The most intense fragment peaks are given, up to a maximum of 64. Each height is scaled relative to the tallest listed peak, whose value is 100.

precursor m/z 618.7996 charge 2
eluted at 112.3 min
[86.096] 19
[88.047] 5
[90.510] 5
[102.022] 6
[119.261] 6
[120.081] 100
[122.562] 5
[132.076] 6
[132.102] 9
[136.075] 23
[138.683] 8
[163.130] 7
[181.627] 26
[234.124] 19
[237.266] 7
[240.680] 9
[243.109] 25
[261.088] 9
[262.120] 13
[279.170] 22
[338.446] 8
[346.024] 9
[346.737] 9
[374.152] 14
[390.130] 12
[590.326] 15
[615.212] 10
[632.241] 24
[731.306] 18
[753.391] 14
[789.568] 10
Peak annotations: 86.096 L/I immonium | 120.081 F immonium | 132.102 y1 | 234.124 internal NF-CO | 243.109 b2 | 262.120 internal NF | 279.170 y2 | 374.152 b3 | 390.130 internal MEE | 615.212 b5-NH3 | 632.241 b5 | 731.306 b6
Best candidate: NQMEEVINFL
Confidence in the match: very high, 99%
Other candidates: nothing close
Elemental formula: C54H85N13O18S
Calculated monoisotopic mass: 1235.5856 Da
Intensity explained: 60%
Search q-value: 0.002
Neutral mass: 1235.585 Da
Specificity: one end was not made by the enzyme

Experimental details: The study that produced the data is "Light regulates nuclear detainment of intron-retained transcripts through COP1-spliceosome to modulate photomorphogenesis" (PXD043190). Derived from Arabidopsis thaliana. The study asks how light and the E3 ligase COP1 control intron retention and nuclear detainment of intron-retained transcripts through the spliceosome during Arabidopsis seedling photomorphogenesis. For this proteomics part, tagged dominant cop1-6 suppressor proteins (DCS1–DCS6) were immunoprecipitated from overexpression lines, and co-purified proteins were identified to define the DCS interactomes and their links to the spliceosome. Immunoprecipitation of tagged DCS proteins, on-bead Lys-C/trypsin digestion, StageTip cleanup; Easy-nLC 1200 with a 35 cm C18 column, 75 min gradient; Orbitrap Eclipse DDA with HCD fragmentation and ion-trap MS2. Sample conditions: genotype: DCS1 overexpression (YFP tag); treatment: immunoprecipitation bait DCS1 (YFP tag). Proteolysis: trypsin. Dissociation method: HCD.